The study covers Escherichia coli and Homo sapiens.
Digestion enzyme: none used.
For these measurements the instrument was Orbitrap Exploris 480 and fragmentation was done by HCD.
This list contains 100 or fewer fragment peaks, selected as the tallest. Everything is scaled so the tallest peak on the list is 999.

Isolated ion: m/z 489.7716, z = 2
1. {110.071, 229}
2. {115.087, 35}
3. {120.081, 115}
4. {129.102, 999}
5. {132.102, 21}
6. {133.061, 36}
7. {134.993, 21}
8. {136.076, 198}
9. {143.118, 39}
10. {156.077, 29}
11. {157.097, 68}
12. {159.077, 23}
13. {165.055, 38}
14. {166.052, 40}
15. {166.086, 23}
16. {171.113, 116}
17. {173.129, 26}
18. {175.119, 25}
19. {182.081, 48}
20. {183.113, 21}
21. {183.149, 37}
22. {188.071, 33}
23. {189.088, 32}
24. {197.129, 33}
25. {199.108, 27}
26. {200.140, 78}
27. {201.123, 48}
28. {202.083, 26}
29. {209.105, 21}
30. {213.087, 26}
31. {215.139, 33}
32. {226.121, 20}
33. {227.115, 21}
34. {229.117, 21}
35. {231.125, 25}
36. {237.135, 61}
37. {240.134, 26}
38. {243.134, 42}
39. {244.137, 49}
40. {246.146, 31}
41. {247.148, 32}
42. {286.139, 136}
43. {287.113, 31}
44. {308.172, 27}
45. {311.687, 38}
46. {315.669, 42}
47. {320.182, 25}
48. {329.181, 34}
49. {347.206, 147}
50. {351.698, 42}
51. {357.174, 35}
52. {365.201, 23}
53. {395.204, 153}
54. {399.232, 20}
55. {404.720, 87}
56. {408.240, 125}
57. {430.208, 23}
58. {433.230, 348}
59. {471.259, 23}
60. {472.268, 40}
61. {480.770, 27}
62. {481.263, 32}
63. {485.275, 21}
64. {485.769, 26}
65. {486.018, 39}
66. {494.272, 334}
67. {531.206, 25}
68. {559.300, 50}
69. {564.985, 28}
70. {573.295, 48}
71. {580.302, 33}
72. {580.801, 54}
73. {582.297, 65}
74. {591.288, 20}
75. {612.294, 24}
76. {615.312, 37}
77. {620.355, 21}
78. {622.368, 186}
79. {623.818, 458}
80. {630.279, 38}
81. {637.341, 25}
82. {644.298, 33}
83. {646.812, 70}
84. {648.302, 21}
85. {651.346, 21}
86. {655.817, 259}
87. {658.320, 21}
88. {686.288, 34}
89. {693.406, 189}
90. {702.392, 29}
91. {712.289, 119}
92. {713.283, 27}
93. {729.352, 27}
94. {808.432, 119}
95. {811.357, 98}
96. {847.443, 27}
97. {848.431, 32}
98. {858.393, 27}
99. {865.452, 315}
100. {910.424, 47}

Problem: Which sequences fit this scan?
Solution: IGDAKVGRY
Probability correct: 99%

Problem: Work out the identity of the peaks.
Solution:
433.230: y8++
494.272: y4
865.452: y8
136.076: immonium Y
693.406: y6
622.368: y5
395.204: y3
347.206: y6++
286.139: b3
808.432: y7
171.113: b2
404.720: y7++
182.081: y1
143.118: a2
311.687: y5++
357.174: b4
329.181: a4
481.263: precursor-NH3++
848.431: y8-NH3
847.443: y8-H2O
480.770: precursor-H2O++
485.275: b5
399.232: b8++
Likely co-fragmented peptide: PTCKEVVSRGDDY [z=3] - b2 199.108, b6 658.320, y6 712.289, y7 811.357, y8 910.424